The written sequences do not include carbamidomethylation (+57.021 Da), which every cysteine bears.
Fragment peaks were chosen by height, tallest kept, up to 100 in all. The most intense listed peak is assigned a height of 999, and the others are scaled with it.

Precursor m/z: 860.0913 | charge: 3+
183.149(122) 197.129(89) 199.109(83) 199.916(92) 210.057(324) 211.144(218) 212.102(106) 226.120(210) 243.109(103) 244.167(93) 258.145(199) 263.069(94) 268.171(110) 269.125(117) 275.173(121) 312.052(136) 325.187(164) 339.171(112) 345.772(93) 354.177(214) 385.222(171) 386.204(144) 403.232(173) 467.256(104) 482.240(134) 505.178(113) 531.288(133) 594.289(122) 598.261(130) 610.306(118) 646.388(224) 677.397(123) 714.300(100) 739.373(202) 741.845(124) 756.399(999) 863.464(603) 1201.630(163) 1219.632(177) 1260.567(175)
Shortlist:
- LPIGPAQGEPTGTVDM(ox)NQPQQQQK (highly likely)
Mods: oxidation on M16; Formula: C108H176N32O39S; Monoisotopic mass: 2577.2493 Da; Precursor error: +1.1 ppm; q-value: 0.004; Protein match: small monomeric GTPase (rab-5, P91857); Protein's organism: Caenorhabditis elegans; Measured neutral mass: 2577.252 Da
Labelled peaks:
183.149 a2
199.109 internal-PT
211.144 b2
226.120 internal-QP
243.109 internal-NQ
258.145 y2-NH3
263.069 internal-DM(ox)
275.173 y2
354.177 internal-QPQ
385.222 y3-H2O
386.204 y3-NH3
403.232 y3
531.288 y4
677.397 b7
739.373 y6-NH3
756.399 y6
863.464 b9
1201.630 b13-H2O
1219.632 b13
1260.567 y10

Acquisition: The study covers Caenorhabditis elegans and Homo sapiens. The protease used was trypsin. The spectra come from Q Exactive HF, and fragmentation was by HCD.